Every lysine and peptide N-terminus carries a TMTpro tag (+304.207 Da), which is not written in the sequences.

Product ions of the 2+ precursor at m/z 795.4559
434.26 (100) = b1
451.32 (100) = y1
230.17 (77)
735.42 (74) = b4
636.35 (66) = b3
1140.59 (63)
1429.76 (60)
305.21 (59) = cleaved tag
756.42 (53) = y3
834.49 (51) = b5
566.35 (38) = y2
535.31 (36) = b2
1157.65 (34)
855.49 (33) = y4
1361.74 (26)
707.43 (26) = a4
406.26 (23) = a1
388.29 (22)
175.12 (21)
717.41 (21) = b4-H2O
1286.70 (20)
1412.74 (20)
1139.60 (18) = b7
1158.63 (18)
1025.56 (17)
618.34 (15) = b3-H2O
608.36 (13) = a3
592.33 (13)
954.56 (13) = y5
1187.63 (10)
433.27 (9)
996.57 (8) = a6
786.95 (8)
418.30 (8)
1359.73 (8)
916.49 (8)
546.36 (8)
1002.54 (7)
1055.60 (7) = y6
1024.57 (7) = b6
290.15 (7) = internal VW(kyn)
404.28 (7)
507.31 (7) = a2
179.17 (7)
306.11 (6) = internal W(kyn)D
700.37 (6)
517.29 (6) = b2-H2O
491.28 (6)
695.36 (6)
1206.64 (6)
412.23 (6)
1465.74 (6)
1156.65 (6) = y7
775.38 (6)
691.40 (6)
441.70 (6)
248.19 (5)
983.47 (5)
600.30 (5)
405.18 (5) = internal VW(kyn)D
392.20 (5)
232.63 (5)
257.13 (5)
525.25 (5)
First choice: ETTVVW(kyn)DK
Probability: 90%
Modified residues: oxidation to kynurenine on W6 | Chemical formula: C59[13C]14H118N12[15N]4O22 | Monoisotopic mass: 1588.8958 Da | Bond coverage: 7 of 7 | Observed mass: 1588.897 Da | Order taken from the database: none

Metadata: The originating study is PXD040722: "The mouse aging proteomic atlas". Species sampled: Mus musculus. The sample: strain: C57BL/6J; genotype: wild type; mixed in run: ages 6, 15, 24 and 30 months. The proteins were cleaved with trypsin. MS instrument: Orbitrap Fusion Lumos.